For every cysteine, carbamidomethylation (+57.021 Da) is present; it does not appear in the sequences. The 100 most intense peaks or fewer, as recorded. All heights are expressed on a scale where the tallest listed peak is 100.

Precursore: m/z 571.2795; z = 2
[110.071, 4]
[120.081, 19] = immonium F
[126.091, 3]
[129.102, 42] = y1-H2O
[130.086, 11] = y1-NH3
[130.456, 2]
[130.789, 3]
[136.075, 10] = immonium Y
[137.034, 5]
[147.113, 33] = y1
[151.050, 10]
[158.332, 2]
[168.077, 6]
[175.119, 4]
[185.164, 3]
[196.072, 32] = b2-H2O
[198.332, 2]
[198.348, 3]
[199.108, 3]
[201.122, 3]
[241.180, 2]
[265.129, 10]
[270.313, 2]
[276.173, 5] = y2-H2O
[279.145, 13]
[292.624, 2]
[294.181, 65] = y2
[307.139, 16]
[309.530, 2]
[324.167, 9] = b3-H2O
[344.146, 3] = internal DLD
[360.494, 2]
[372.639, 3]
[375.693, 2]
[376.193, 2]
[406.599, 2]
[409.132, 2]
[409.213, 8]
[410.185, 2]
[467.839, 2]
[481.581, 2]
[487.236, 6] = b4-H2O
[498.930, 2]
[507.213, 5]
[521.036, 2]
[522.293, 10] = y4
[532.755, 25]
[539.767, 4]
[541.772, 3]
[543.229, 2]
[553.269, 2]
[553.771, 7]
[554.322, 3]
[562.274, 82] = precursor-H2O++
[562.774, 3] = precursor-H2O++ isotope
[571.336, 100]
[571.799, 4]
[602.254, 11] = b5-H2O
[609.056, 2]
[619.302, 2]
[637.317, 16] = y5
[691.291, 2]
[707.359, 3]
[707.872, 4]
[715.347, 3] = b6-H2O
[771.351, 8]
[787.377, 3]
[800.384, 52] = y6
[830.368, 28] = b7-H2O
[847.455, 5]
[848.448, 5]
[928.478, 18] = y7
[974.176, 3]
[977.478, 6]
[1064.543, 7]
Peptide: [Acetyl]-NGKYDLDFK (very high, 99%)
Formula: C52H76N12O17 | Monoisotopic mass: 1140.5451 Da | From protein: Beta-enolase (ENO3, P13929) | Species: Homo sapiens | Precursor neutral mass: 1140.544 Da | Stretches of unproven order: N1-G2, L6-D7

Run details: Sample: Homo sapiens. Proteins were cut into peptides with trypsin. The data were collected using HCD fragmentation.